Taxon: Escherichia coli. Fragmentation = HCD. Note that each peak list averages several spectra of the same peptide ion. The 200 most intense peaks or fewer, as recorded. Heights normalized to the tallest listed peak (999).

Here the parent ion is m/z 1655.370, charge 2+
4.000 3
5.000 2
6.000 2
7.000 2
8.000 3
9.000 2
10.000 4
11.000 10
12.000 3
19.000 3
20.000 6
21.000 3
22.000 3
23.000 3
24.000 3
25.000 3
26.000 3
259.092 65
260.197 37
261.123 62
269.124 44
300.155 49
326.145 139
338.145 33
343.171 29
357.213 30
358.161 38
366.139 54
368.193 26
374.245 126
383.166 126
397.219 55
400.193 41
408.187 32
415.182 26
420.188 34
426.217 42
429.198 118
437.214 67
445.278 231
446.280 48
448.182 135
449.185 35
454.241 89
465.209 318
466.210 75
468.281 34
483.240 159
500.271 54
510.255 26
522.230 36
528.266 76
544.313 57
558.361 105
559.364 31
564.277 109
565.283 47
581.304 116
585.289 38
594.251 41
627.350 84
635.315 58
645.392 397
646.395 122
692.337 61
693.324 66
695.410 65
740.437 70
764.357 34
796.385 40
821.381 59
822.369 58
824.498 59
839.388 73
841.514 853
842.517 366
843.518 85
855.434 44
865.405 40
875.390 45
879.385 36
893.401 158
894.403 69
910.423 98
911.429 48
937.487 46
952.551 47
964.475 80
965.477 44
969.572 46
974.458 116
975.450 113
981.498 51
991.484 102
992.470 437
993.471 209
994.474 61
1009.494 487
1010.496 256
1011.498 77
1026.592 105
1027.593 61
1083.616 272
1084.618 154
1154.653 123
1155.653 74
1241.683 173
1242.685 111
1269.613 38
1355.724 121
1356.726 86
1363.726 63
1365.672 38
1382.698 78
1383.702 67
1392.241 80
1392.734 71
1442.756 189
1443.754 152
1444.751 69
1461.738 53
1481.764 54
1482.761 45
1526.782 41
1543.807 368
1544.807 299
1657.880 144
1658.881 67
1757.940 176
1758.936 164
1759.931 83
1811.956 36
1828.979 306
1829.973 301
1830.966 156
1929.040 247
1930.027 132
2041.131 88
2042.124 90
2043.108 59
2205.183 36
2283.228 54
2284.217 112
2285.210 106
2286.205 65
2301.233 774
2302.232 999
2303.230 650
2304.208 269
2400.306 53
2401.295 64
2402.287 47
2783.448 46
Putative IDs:
1. GIEEVGPNNVPYIVATITSNSAGGQPVSLANLK	0.99
Mods: none | Molecular formula: C145H237N39O49 | Theoretical neutral mass: 3308.7252 Da | Matched intensity: 77% | Backbone bonds with an ion: 24 of 32 | Order not fixed by the main ion series: G1-E3, P7-N8, P11-Y12, T16-I17, P26-V27, A30-N31, L32-K33
Ions assigned: 259.092 = int. EE, 260.197 = y2, 261.123 = int. PY, 269.124 = int. GPN, 300.155 = b3, 326.145 = int. PNN, 357.213 = y3-NH3, 358.161 = int. EEV, 368.193 = int. VGPN, 383.166 = int. GPNN, 415.182 = int. EEVG, 429.198 = b4, 445.278 = y4, 446.280 = y4 isotope, 468.281 = int. PVSLA, 500.271 = a5, 510.255 = b5-H2O, 528.266 = b5, 544.313 = int. PYIVA, 558.361 = y5, 559.364 = y5 isotope, 585.289 = b6, 645.392 = y6, 646.395 = y6 isotope, 796.385 = b8, 841.514 = y8, 842.517 = y8 isotope, 843.518 = y8 2nd isotope, 893.401 = b9-NH3, 894.403 = b9-NH3 isotope, 910.423 = b9, 911.429 = b9 isotope, 952.551 = y9-NH3, 969.572 = y9, 981.498 = a10, 991.484 = b10-H2O, 992.470 = b10-NH3, 993.471 = b10-NH3 isotope, 994.474 = b10-NH3 2nd isotope, 1009.494 = b10, 1010.496 = b10 isotope, 1011.498 = b10 2nd isotope, 1026.592 = y10, 1027.593 = y10 isotope, 1083.616 = y11, 1084.618 = y11 isotope, 1154.653 = y12, 1155.653 = y12 isotope, 1241.683 = y13, 1242.685 = y13 isotope, 1269.613 = b12, 1355.724 = y14, 1356.726 = y14 isotope, 1365.672 = b13-NH3, 1382.698 = b13, 1383.702 = b13 isotope, 1442.756 = y15, 1443.754 = y15 isotope, 1444.751 = y15 2nd isotope, 1481.764 = b14, 1482.761 = b14 isotope, 1526.782 = y16-NH3, 1543.807 = y16, 1544.807 = y16 isotope, 1757.940 = y18, 1758.936 = y18 isotope, 1759.931 = y18 2nd isotope, 1811.956 = y19-NH3, 1828.979 = y19, 1829.973 = y19 isotope, 1830.966 = y19 2nd isotope, 2041.131 = y21, 2042.124 = y21 isotope, 2043.108 = y21 2nd isotope, 2283.228 = y23-H2O, 2284.217 = y23-H2O isotope, 2285.210 = y23-H2O 2nd isotope, 2286.205 = y23-H2O 3rd isotope, 2301.233 = y23, 2302.232 = y23 isotope, 2303.230 = y23 2nd isotope, 2304.208 = y23 3rd isotope, 2400.306 = y24, 2401.295 = y24 isotope, 2402.287 = y24 2nd isotope